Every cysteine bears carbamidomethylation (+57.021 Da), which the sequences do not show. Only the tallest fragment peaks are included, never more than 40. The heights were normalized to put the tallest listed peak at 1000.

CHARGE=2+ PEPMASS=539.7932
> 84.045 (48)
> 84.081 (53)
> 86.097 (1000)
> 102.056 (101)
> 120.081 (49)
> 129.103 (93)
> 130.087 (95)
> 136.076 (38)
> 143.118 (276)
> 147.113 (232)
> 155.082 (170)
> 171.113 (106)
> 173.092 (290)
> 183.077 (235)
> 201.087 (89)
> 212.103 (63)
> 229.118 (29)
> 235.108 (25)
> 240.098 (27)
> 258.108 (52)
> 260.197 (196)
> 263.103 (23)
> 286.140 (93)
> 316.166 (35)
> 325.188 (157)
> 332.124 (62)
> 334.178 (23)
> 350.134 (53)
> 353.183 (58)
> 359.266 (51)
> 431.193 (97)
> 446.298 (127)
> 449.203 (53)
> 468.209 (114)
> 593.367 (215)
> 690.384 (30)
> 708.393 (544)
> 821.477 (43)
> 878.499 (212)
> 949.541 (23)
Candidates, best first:
1. EAGLDFSVIK (prob. 0.99)
Formula: C49H79N11O16
Calculated monoisotopic mass: 1077.5706 Da
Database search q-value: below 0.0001
Source protein: Glutathione transferase GstA (gstA, A0A6L9JLU7)
Position in protein: 20-29
Taxon: Photorhabdus laumondii
Precursor neutral mass: 1077.572 Da
Stretches of unproven order: none
Peaks accounted for: 86.10 = immonium L/I; 708.39 = y6; 173.09 = a2; 143.12 = internal GL-CO; 183.08 = b2-H2O; 147.11 = y1; 593.37 = y5; 878.50 = y8; 260.20 = y2; 446.30 = y4; 468.21 = b5-H2O; 171.11 = internal GL; 102.06 = a1; 130.09 = y1-NH3; 129.10 = y1-H2O; 286.14 = internal GLD; 201.09 = b2; 332.12 = internal DFS-H2O; 353.18 = b4-H2O; 449.20 = internal DFSV; 84.08 = immonium K-NH3; 350.13 = internal DFS; 258.11 = b3; 359.27 = y3; 120.08 = immonium F; 84.05 = immonium E-H2O; 821.48 = y7; 316.17 = internal FSV-H2O; 690.38 = y6-H2O; 229.12 = internal LD; 240.10 = b3-H2O; 235.11 = internal FS; 263.10 = internal DF; 334.18 = internal FSV; 949.54 = y9

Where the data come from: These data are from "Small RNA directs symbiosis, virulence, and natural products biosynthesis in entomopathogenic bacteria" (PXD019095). The sample comes from Photorhabdus laumondii. Cleaved with trypsin. Acquisition was done on Q Exactive.